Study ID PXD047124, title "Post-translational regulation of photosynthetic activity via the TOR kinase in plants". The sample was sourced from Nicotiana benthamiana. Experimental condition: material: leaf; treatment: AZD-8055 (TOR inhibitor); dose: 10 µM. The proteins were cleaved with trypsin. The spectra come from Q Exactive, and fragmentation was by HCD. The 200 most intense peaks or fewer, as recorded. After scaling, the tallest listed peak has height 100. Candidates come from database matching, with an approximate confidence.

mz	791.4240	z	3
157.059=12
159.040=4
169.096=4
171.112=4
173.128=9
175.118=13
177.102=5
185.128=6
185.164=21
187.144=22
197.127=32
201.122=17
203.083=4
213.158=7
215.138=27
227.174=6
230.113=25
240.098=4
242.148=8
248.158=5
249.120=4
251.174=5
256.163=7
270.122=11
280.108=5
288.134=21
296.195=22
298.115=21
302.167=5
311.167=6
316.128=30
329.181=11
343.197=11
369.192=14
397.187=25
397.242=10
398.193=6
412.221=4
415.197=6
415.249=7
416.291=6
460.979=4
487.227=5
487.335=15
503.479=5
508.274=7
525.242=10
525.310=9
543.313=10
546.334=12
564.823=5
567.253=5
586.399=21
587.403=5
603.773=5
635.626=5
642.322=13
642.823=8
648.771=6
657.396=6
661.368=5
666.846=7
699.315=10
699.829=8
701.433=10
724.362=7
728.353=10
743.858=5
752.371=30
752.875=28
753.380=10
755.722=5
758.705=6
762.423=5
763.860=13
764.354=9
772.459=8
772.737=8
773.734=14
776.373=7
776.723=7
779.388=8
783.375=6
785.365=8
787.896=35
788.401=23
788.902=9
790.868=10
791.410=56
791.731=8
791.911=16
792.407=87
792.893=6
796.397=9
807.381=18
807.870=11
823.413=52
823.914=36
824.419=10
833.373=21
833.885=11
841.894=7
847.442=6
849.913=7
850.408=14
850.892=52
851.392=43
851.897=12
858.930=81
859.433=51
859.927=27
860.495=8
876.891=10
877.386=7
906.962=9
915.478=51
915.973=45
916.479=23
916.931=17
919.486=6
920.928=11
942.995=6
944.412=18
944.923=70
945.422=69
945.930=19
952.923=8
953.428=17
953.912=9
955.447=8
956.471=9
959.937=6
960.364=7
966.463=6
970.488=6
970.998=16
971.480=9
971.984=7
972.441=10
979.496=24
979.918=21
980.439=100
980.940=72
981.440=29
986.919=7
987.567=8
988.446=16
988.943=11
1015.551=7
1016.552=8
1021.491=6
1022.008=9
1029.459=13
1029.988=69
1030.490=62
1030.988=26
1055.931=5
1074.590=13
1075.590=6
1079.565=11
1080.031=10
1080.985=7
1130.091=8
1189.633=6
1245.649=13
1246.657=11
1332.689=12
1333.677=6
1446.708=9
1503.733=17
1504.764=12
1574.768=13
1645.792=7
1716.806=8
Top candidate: ITVTQLAAAGNSGNSQSADVALRK - 0.99
Monoisotopic mass: 2371.2455 Da
Error: +1.9 ppm
Intensity explained: 36%
Bonds covered: 18 of 23
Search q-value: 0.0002
Protein match: UBP1-associated protein 2C-like (LOC107811627, A0A1S4BTE1)
Stretches of unproven order: V3-T4, G13-N14, Q16-S17, L22-K24
Annotated peaks: a2 (187.144), b2-H2O (197.127), b2 (215.138), LAA internal (256.163), b3-H2O (296.195), VTQ-H2O internal (311.167), VTQ internal (329.181), TQL internal (343.197), b4-H2O (397.242), b4 (415.249), y3 (416.291), y4 (487.335), b5-H2O (525.310), b5 (543.313), y5 (586.399), y5 M+1 (587.403), y13^2 (666.846), y6 (701.433), y15-NH3^2 (743.858), y15^2 (752.371), y15^2 M+1 (752.875), y15^2 M+2 (753.380), y7 (772.459), y16-NH3^2 (779.388), y16^2 (787.896), y16^2 M+1 (788.401), y16^2 M+2 (788.902), y17^2 (823.413), y17^2 M+1 (823.914), y17^2 M+2 (824.419), y18-H2O^2 (849.913), y18-NH3^2 (850.408), y18^2 (858.930), y18^2 M+1 (859.433), y18^2 M+2 (859.927), y19-NH3^2 (906.962), y19^2 (915.478), y19^2 M+1 (915.973), y19^2 M+2 (916.479), y20-H2O^2 (970.488), y20-NH3^2 (970.998), y20^2 (979.496), y9 (987.567), y10 (1074.590), y10 M+1 (1075.590), y22^2 (1079.565), y23^2 (1130.091), y12 (1245.649), y12 M+1 (1246.657), y13 (1332.689), y14 (1446.708), y15 (1503.733), y16 (1574.768), y17 (1645.792)